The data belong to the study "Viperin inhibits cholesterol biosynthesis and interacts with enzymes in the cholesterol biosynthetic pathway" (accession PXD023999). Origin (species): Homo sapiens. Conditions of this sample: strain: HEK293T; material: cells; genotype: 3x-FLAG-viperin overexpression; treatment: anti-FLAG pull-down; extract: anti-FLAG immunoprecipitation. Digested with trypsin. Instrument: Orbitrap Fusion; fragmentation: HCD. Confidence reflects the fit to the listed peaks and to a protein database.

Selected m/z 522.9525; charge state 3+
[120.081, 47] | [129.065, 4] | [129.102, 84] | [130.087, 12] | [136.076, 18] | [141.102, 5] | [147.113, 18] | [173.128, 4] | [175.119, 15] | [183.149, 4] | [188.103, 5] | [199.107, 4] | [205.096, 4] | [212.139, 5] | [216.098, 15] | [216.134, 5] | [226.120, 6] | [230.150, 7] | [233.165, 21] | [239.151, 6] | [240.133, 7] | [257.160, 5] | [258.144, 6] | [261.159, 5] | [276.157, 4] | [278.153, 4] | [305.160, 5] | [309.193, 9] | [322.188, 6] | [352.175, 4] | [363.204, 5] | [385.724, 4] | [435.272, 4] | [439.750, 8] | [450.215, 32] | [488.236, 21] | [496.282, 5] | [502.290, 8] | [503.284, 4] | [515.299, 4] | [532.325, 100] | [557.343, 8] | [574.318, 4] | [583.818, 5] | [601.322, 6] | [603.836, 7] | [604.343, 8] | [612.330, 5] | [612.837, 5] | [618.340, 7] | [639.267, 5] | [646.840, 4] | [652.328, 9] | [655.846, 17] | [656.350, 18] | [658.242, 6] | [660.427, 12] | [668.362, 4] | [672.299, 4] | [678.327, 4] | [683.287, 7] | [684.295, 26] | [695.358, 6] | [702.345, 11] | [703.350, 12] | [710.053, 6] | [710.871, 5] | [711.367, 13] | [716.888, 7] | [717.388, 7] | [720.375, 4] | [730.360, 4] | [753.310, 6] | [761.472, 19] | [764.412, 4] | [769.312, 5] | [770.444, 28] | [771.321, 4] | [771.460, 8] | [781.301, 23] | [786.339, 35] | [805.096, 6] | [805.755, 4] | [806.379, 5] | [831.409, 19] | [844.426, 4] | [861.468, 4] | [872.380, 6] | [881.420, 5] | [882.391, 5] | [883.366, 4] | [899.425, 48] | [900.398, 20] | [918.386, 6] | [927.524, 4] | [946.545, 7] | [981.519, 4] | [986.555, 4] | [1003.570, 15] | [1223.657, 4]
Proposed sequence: KQSGYGGQTKPIFR - almost certain, 99%
PTMs: none
Error: +2.7 ppm
Matched intensity: 34%
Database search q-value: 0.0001
Observed mass: 1565.836 Da
Annotation: {"120.081": "b2-18^2", "136.076": "Imm-Y", "175.119": "y1", "239.151": "b2-18", "240.133": "b2-17", "257.160": "b2", "305.160": "y2-17", "322.188": "y2", "435.272": "y3", "502.290": "y9^2", "515.299": "y4-17", "532.325": "y4", "583.818": "y10^2", "612.330": "y11^2", "612.837": "y11^2 iso1", "646.840": "y12-18^2", "655.846": "y12^2", "656.350": "y12^2 iso1", "660.427": "y5", "678.327": "b7", "710.871": "y13-18^2", "711.367": "y13-17^2", "761.472": "y6", "806.379": "b8", "946.545": "y8", "986.555": "y9-17", "1003.570": "y9", "1223.657": "y11"}